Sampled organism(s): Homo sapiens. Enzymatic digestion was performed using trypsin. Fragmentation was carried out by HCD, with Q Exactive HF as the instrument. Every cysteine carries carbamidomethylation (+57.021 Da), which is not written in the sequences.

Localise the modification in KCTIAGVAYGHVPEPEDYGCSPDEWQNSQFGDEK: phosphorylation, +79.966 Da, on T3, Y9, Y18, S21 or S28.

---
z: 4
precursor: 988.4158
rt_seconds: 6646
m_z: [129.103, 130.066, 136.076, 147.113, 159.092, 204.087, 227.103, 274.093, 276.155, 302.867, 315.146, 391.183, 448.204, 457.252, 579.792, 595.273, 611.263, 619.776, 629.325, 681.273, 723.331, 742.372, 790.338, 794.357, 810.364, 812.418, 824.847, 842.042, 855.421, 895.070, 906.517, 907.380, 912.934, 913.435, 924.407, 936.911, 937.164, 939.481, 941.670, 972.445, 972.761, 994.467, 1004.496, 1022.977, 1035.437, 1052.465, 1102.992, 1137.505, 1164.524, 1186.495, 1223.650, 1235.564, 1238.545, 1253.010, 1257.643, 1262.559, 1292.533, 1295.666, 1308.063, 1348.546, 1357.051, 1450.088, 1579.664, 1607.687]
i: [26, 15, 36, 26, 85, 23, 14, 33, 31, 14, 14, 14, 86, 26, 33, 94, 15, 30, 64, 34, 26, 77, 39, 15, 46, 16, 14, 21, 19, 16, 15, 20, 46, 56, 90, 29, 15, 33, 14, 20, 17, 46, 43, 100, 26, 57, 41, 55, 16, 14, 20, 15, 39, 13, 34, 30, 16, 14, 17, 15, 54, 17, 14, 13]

The position is S21, as in KCTIAGVAYGHVPEPEDYGCS[Phospho]PDEWQNSQFGDEK. Putting the modification on S21 matches b18 2+ at 994.467, b19 2+ at 1022.977 and b20 2+ at 1102.992; putting it on Y18 does not. y8 at 924.407, y9 at 1052.465 and b24 2+ at 1357.051 will fit S21 but will not fit S28. S21, not Y9, is consistent with b12 2+ at 629.325, b14 2+ at 742.372 and b19 2+ at 1022.977.

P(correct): 0.99
Ion assignments:
b19 2+	1022.977
y5	595.273
y8	924.407
y4	448.204
Imm-W	159.092
b14 2+	742.372
b12 2+	629.325
y9	1052.465
b17 2+ isotope	913.435
b21-H3PO4 2+	1137.505
b24 2+	1357.051
y7	810.364
b18 2+	994.467
b17 2+	912.934
b10-NH3	1004.496
b20 2+	1102.992
y10	1238.545
y13 2+	790.338
Imm-Y	136.076
b12	1257.643
b11 2+	579.792
y2	276.155
y10 2+	619.776
y6	723.331
y1-H2O	129.103
y9-NH3	1035.437
y1	147.113
y8-NH3	907.380
b16 2+	855.421
b24-H3PO4 2+	1308.063
b25 2+	1450.088
b23 2+	1292.533
y10-NH3 2+	611.263
b24-NH3 2+	1348.546
int WQ	315.146
b21 2+	1186.495
y13	1579.664
y14-H3PO4 2+	824.847
y3	391.183
int PE	227.103